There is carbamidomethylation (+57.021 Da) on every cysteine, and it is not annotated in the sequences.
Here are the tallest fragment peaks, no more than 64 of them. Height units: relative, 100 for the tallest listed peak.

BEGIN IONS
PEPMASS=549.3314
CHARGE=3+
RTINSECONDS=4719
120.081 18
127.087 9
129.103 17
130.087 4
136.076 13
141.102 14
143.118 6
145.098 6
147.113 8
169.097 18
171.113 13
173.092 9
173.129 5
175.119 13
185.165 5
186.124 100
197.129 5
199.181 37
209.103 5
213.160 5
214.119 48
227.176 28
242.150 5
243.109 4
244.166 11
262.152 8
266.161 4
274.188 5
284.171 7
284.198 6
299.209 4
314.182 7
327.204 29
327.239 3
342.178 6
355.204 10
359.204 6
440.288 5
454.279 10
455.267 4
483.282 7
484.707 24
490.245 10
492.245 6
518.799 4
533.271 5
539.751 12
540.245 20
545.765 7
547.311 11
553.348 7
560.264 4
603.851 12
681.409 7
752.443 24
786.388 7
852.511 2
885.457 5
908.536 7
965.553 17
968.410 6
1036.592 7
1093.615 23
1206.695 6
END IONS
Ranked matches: {"NVLIIGAGGVAQVVAHK": 0.99}
Mods: none | Formula: C74H128N22O20 | Monoisotopic mass: 1644.9675 Da | Precursor mass error: +2.9 ppm | Bonds covered: 14 of 16 | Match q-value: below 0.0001 | From protein: Carboxynorspermidine dehydrogenase (Pden_2955, A1B695) | Residues: 4-20 | Organism: Paracoccus denitrificans | Measured neutral mass: 1644.972 Da | Order not shown by the fragments: N1-V2, G9-V10
Fragment ions:
147.113	y1
284.171	y2
355.204	y3
454.279	y4
553.348	y5
681.409	y6
752.443	y7
908.536	y9
965.553	y10
483.282	y10 2+
1036.592	y11
518.799	y11 2+
547.311	y12 2+
1206.695	y13
603.851	y13 2+
214.119	b2
327.204	b3
440.288	b4
129.103	y1-H2O
130.087	y1-NH3
266.161	y2-H2O
186.124	a2
299.209	a3
143.118	int. IG-CO
171.113	int. IG
185.165	int. VL-CO
199.181	int. LI-CO
209.103	int. AH
213.160	int. VL
227.176	int. LI
242.150	int. IGA
243.109	int. GAGG
284.198	int. IIG

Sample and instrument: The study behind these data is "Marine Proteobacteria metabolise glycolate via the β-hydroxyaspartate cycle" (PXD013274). The specimen is from Paracoccus denitrificans PD1222. Sample details: strain: PD1222; material: cells; time: mid-exponential phase; extract: SDS lysate, tryptic peptides (SP3). Proteins were subjected to digestion with trypsin. Tandem mass spectra were obtained on Q Exactive.